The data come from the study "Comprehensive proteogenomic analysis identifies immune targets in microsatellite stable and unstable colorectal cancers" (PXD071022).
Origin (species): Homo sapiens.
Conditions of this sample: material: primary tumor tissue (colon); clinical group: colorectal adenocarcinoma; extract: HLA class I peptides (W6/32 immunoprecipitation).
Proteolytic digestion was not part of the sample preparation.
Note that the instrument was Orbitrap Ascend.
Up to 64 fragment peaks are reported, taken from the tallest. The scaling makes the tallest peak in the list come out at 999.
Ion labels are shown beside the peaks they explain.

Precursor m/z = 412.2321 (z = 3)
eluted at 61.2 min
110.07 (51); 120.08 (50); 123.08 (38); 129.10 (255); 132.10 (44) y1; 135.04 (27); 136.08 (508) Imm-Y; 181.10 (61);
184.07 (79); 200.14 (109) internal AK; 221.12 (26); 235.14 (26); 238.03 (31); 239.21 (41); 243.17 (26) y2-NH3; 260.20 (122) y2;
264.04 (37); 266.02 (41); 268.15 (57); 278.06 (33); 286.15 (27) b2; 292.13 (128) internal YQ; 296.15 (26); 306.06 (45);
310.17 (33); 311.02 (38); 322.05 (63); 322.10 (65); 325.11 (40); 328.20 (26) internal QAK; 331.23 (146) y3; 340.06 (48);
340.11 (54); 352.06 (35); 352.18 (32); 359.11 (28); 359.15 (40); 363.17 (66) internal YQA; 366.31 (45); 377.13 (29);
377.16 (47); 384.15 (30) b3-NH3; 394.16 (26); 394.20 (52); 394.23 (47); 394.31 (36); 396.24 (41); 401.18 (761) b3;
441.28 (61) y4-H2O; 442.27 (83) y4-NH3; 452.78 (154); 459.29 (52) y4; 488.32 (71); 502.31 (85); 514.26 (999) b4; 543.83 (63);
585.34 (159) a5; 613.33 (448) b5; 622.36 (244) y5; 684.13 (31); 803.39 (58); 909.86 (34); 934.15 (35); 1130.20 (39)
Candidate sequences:
- REDLVYQAKL (confidence 0.99)
Mods: none | Chemical formula: C55H91N15O17 | Mass error: +2.2 ppm | Explained intensity: 64% | Bond coverage: 8 of 9 | Protein: 14-3-3 protein epsilon (YWHAE, P62258) | Measured neutral mass: 1233.674 Da | Order not shown by the fragments: R1-E2